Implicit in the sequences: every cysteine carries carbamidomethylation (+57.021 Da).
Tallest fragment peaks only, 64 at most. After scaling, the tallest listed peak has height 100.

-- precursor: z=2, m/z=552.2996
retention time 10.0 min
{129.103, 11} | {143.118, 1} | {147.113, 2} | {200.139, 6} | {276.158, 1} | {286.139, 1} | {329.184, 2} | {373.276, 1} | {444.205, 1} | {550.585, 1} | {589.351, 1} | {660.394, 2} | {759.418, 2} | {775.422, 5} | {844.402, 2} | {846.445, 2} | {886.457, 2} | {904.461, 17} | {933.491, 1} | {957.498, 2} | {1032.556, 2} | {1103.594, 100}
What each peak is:
y1-H2O 129.103
y1 147.113
b2 200.139
b3 329.184
y3 373.276
b4 444.205
y5 589.351
y6 660.394
y7 775.422
b8 844.402
y8-H2O 886.457
y8 904.461
b9 957.498
y9 1032.556
prec 1103.594
Possible sequences:
1. AKEDASELLK | 99%
Elemental formula: C47H82N12O18
Theoretical neutral mass: 1102.5870 Da
Precursor error: -2.1 ppm
Explained intensity: 95%
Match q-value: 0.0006
Order taken from the database: S6-E7

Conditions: Recorded for this sample: organism: Schwanniomyces etchellsii; strain: CECT 11406; material: yeast cells. Protease: trypsin. Instrument = TripleTOF 6600+.